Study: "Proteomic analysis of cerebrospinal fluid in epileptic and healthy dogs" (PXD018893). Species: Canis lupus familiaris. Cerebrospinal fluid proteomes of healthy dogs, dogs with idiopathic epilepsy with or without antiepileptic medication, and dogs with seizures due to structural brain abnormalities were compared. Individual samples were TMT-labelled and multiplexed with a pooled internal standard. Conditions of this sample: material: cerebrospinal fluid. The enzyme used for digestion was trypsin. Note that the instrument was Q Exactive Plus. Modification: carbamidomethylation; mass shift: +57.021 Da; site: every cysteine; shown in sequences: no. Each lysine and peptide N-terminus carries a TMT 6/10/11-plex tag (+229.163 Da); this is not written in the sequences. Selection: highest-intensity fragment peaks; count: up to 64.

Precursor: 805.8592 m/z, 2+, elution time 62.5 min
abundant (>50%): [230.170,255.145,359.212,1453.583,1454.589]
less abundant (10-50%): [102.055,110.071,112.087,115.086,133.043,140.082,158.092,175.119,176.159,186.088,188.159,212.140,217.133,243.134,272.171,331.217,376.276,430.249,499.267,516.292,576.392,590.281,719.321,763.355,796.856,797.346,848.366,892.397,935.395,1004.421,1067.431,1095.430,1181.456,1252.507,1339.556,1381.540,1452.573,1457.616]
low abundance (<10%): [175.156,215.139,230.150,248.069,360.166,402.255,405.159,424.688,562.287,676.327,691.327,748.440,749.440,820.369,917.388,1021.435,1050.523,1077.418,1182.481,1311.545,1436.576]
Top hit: EACEESCPFPR
Confidence in the match: confident
Mods: only the fixed ones; Theoretical neutral mass: 1609.7068 Da; Precursor error: -1.8 ppm; Intensity explained: 66%; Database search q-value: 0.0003; Source protein: WAP, Kazal, immunoglobulin, Kunitz and NTR domain-containing protein 2 (WFIKKN2, A0A8C0NKQ9); Taxon: Canis lupus; Stretches of unproven order: P8-F9
What each peak is: E immonium (102.06), R-NH3 immonium (112.09), C(cam) immonium (133.04), y1-NH3 (158.09), y1 (175.12), whole tag (230.17), internal SC (248.07), y2-NH3 (255.15), y2 (272.17), a1 (331.22), b1 (359.21), a2 (402.26), internal CPF (405.16), b2 (430.25), y4-NH3 (499.27), y4 (516.29), a3 (562.29), b3 (590.28), y5 (676.33), a4 (691.33), b4 (719.32), y6 (763.36), parent-H2O++ (796.86), parent-NH3++ (797.35), a5 (820.37), b5 (848.37), y7 (892.40), b6-H2O (917.39), b6 (935.40), y8-NH3 (1004.42), y8 (1021.44), a7 (1067.43), b7-H2O (1077.42), b7 (1095.43), y10 (1252.51), a9 (1311.55), b9 (1339.56)